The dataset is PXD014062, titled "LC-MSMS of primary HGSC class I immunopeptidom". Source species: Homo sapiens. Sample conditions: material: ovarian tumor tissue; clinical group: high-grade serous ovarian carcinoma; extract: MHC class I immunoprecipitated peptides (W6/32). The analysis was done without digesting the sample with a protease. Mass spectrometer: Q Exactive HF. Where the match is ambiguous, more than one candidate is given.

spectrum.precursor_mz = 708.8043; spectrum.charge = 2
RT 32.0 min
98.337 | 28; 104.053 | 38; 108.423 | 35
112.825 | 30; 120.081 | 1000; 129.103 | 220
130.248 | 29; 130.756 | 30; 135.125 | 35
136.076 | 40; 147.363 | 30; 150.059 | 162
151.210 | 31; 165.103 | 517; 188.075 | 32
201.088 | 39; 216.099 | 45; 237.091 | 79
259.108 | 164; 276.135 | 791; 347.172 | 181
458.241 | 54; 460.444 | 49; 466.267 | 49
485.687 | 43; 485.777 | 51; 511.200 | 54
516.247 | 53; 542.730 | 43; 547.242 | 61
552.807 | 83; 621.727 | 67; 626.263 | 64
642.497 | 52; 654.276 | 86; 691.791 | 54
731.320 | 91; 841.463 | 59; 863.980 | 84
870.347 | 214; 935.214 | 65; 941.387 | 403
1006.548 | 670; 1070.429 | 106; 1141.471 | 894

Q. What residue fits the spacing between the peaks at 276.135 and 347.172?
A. The gap equals 71.037 and corresponds to alanine (A), which has a residue mass of 71.037.

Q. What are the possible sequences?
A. FQAEASEKDSSSM (prob. 99%)

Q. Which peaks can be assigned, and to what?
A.
104.053 → Imm-M
120.081 → Imm-F
150.059 → y(1)
201.088 → internal-AE
237.091 → y(2)
259.108 → b(2)-NH3
276.135 → b(2)
347.172 → b(3)
547.242 → b(5)
626.263 → y(12)-H2O++
654.276 → y(6)
870.347 → y(8)
941.387 → y(9)
1070.429 → y(10)
1141.471 → y(11)